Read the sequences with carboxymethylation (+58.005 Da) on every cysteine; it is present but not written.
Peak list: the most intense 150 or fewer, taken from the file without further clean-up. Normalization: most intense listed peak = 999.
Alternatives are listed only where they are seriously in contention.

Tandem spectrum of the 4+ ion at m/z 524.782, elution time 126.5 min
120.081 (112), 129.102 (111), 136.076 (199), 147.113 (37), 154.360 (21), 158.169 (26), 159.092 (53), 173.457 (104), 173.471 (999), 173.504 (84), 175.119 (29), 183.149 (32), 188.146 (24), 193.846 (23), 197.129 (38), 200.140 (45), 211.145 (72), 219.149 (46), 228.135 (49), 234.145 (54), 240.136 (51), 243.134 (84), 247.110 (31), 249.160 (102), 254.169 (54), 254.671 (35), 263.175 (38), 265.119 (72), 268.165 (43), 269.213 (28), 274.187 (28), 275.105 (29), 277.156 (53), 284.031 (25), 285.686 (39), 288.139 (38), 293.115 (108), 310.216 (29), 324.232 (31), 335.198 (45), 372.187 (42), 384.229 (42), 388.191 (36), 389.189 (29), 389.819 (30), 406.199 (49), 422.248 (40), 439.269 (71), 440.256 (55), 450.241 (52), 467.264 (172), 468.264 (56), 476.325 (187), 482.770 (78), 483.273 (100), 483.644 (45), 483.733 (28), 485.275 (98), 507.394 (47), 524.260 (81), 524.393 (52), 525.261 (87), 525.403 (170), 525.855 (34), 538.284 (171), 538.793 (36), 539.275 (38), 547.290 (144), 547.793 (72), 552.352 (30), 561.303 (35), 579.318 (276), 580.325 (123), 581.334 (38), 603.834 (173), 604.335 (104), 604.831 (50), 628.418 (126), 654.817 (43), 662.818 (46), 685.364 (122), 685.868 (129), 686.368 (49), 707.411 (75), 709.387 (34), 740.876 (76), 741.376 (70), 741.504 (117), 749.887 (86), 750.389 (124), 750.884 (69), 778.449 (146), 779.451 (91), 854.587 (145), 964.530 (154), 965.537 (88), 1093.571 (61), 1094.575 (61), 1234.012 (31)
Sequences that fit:
1. EKNILEYLEWAKPFTSK | firm
Elemental formula: C99H150N22O28 | Explained intensity: 48% | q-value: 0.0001 | Protein match: Serine/threonine-protein kinase MRCK alpha (CDC42BPA, Q5VT25) | Species: Homo sapiens | Precursor neutral mass: 2095.099 Da
Interpreted peaks:
y1	147.113
y2	234.145
y3	335.198
y5	579.318
y6	707.411
y7	778.449
y8	964.530
y8++	482.770
y9	1093.571
y9++	547.290
y10++	603.834
y11++	685.364
y12++	749.887
b3	372.187
b4	485.275
y1-H2O	129.102
y5-H2O	561.303
y9-H2O++	538.284
y12-H2O++	740.876
b2-H2O	240.136
b4-H2O	467.264
b6-H2O	709.387
LEY-H2O internal	388.191
LEY internal	406.199
WAKP internal	483.273
Imm-F	120.081
Imm-Y	136.076
Imm-W	159.092
b4-H2O 13C	468.264
y9++ 13C	547.793
y5 13C	580.325
y10++ 13C	604.335
y11++ 13C	685.868
y11++ 13C2	686.368
y12-H2O++ 13C	741.376
y12++ 13C	750.389
y12++ 13C2	750.884
y7 13C	779.451
y8 13C	965.537
y9 13C	1094.575

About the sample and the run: The sample under study is from Homo sapiens. BioID proximity labelling in immortalized human podocytes with BirA-tagged RhoA, Rac1 and Cdc42 baits. Baits cover wild-type, nucleotide-free and constitutively active forms to map interactors of each nucleotide state. Sample conditions: material: immortalized podocytes, streptavidin pulldown; treatment: BioID bait Cdc42; genotype: wild type. Digested with trypsin. Run on Orbitrap Fusion.